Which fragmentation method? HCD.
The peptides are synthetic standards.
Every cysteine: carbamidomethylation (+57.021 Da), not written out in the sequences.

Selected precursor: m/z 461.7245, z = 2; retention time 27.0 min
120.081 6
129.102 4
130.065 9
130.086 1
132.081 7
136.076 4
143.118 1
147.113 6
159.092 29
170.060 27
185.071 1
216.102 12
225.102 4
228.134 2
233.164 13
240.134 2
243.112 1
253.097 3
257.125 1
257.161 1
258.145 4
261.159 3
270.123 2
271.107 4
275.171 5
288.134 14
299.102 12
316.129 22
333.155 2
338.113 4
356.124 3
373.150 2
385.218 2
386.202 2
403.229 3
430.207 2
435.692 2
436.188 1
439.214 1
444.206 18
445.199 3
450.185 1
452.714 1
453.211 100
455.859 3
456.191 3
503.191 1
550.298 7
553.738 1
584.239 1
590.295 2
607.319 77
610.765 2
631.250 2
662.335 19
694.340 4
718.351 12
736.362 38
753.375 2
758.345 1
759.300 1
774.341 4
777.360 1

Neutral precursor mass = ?
In daltons, 921.434, from (m/z − 1.00728) × 2.

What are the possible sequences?
WEGFQQK
Confidence: 99%
Runners-up: none in contention

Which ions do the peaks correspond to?
120.081: imm F
129.102: y1-18
130.086: y1-17
147.113: y1
159.092: imm W
257.125: int(QQ)
257.161: y2-18
258.145: y2-17
275.171: y2
288.134: a2
316.129: b2
333.155: int(GFQ)
373.150: b3
385.218: y3-18
386.202: y3-17
403.229: y3
452.714: precursor-18(2+)
453.211: precursor-17(2+)
550.298: y4
590.295: y5-17
607.319: y5
631.250: b5-17
718.351: y6-18
736.362: y6

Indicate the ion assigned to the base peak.
m/z 453.211, ion precursor-17(2+), the whole peptide after loss of ammonia.

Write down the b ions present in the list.
b2 and b3.